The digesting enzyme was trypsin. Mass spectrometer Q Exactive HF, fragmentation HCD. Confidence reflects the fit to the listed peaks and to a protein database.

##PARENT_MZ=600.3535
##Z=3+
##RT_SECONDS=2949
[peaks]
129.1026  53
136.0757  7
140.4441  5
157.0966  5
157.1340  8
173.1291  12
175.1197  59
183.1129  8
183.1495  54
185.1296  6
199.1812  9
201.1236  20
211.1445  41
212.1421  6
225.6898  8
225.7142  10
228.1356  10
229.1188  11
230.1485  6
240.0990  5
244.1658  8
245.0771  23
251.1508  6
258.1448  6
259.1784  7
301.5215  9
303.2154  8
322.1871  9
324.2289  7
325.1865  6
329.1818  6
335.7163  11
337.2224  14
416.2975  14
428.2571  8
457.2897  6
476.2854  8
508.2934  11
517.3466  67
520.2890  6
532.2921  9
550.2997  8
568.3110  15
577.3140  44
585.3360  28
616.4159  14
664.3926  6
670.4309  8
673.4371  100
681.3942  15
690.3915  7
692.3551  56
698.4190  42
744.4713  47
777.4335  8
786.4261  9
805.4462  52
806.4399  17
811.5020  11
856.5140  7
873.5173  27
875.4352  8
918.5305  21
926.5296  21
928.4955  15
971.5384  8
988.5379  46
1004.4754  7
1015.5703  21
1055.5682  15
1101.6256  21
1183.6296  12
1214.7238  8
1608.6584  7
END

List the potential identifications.
KTVQQILDEAGVTLKR (prob. 0.99)

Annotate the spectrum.
129.10 -> internal-GV-28 | 157.10 -> internal-GV | 173.13 -> internal-TV-28 | 175.12 -> y1 | 183.11 -> internal-TV-18 | 201.12 -> internal-TV | 212.14 -> b2-18 | 228.14 -> internal-VQ | 229.12 -> internal-LD | 230.15 -> b2 | 245.08 -> internal-DE | 258.14 -> internal-GVT | 259.18 -> y4(2+) | 303.22 -> y2 | 329.18 -> internal-TVQ | 337.22 -> y6(2+) | 416.30 -> y3 | 428.26 -> y8-18(2+) | 517.35 -> y4 | 568.31 -> b5-17 | 585.34 -> b5 | 616.42 -> y5 | 673.44 -> y6 | 681.39 -> b6-17 | 698.42 -> b6 | 744.47 -> y7 | 811.50 -> b7 | 873.52 -> y8 | 926.53 -> b8 | 988.54 -> y9 | 1055.57 -> b9 | 1101.63 -> y10 | 1183.63 -> b11 | 1214.72 -> y11

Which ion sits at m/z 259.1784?
m/z 259.1784 is identified as y4(2+), representing the last 4 residues (TLKR), charge 2+.